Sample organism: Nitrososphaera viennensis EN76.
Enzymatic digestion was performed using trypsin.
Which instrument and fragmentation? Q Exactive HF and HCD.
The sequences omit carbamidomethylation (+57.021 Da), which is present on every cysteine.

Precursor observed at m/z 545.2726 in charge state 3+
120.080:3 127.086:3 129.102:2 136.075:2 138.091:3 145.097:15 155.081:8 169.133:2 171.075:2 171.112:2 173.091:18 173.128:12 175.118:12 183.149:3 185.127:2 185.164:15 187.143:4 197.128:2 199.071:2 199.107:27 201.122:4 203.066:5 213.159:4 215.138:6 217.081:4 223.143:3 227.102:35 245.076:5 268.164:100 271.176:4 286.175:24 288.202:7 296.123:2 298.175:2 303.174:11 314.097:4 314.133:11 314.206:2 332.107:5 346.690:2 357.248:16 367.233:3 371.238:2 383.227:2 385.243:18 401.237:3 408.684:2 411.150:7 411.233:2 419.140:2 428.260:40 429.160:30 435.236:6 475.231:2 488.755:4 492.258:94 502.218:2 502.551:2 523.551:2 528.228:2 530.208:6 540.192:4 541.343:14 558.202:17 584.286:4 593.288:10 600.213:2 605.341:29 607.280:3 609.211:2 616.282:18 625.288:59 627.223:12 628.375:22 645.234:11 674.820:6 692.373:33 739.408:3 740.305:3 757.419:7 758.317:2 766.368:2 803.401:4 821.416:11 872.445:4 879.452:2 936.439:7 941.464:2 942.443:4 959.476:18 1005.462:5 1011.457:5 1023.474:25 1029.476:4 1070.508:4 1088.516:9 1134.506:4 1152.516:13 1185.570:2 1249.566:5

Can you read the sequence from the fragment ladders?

A precursor at m/z 545.2726 with charge 3+ means a neutral mass of 1632.796 Da.

The y ions, taken from the C-terminus, build up from water plus a proton (19.018):
y1 175.118: +156.100 = R
y2 288.202: +113.084 = L/I
y3 435.236: +147.034 = M(+15.99)
y4 492.258: +57.022 = G
y5 605.341: +113.083 = L/I
y6 692.373: +87.032 = S
y7 821.416: +129.043 = E
y8 936.439: +115.023 = D
y9 1023.474: +87.035 = S
y10 1152.516: +129.042 = E
y11 1249.566: +97.050 = P
From: last y ion; to: whole peptide (MH+); difference: 384.24 = a gap that this step does not resolve

Take a proton (1.007) as the start and read the b series from the N-terminus:
b2 173.091: +172.084 = a gap consistent with A + T
b3 286.175: +113.084 = L/I
b4 385.243: +99.068 = V
b ion 942.443: +557.200 = a gap that this step does not resolve
b ion 1029.476: +87.033 = S

Partial sequence: {172.084}LVPESDESLGM(ox)LR. I and L are not distinguished.

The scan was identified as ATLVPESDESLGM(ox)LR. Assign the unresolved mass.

172.084 Da is AT, whose residues add up to 172.085.
Total: 1632.803 Da calculated, 1632.796 Da from the precursor.

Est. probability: 0.99
Labelled peaks: 145.097 is a2+; 155.081 is b2-H2O+; 169.133 is internal VP-CO; 171.112 is internal LG; 173.091 is b2+; 173.128 is internal SL-CO; 175.118 is y1+; 185.164 is internal LV-CO; 187.143 is internal TL-CO; 197.128 is internal VP; 199.071 is internal ES-H2O; 199.107 is internal PE-CO; 201.122 is internal SL; 203.066 is internal SD; 213.159 is internal LV; 215.138 is internal TL; 217.081 is internal ES; 227.102 is internal PE; 245.076 is internal DE; 268.164 is b3-H2O+; 271.176 is y2-NH3+; 286.175 is b3+; 288.202 is y2+; 296.123 is internal PES-H2O; 303.174 is y5++; 314.097 is internal ESD-H2O; 314.133 is internal PES; 314.206 is internal TLV; 332.107 is internal ESD; 346.690 is y6++; 357.248 is a4+; 367.233 is b4-H2O+; 371.238 is y3-CH4SO+; 385.243 is b4+; 419.140 is internal SDES; 428.260 is y4-CH4SO+; 429.160 is internal PESD; 435.236 is y3+; 475.231 is y4-NH3+; 492.258 is y4+; 541.343 is y5-CH4SO+; 558.202 is internal PESDE; 593.288 is y11-CH4SO++; 605.341 is y5+; 616.282 is y11-H2O++; 625.288 is y11++; 628.375 is y6-CH4SO+; 645.234 is internal PESDES; 674.820 is y12++; 692.373 is y6+; 757.419 is y7-CH4SO+; 803.401 is y7-H2O+; 821.416 is y7+; 872.445 is y8-CH4SO+; 936.439 is y8+; 942.443 is b9+; 959.476 is y9-CH4SO+; 1005.462 is y9-H2O+; 1011.457 is b10-H2O+; 1023.474 is y9+; 1029.476 is b10+; 1088.516 is y10-CH4SO+; 1134.506 is y10-H2O+; 1152.516 is y10+; 1185.570 is y11-CH4SO+; 1249.566 is y11+